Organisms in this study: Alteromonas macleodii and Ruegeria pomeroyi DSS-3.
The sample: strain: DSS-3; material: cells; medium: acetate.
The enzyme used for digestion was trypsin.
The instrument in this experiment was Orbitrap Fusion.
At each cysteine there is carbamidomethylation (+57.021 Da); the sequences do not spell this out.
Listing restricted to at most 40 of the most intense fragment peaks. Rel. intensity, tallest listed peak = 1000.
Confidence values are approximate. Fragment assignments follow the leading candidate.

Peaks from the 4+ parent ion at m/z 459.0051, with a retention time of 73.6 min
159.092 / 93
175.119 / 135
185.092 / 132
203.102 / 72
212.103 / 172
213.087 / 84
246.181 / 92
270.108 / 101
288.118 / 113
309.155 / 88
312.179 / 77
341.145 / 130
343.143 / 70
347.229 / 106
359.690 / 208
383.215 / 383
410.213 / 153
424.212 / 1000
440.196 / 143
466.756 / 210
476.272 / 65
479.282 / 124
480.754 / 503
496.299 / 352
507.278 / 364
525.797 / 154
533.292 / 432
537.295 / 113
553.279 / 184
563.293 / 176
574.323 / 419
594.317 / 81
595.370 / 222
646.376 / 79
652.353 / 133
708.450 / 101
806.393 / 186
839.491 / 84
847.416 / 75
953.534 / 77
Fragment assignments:
- 246.181: y2
- 347.229: y3
- 476.272: y4
- 533.292: y5
- 646.376: y6
- 507.278: b4
- 359.690: b6++
- 847.416: b7
- 424.212: b7++
- 480.754: b8++
- 537.295: b9++
- 594.317: b10++
- 479.282: a4
- 212.103: int PN
- 270.108: int GET-H2O
- 288.118: int GET
- 341.145: int PNE
First choice: RVNHPNEILNIGETVK
Certainty: 0.99
Lower-ranked matches: none in contention
Modifications: none | Error: +0.5 ppm | Intensity explained: 50% | Cleavages seen: 10 of 15 | Organism: Ruegeria pomeroyi | Precursor neutral mass: 1831.991 Da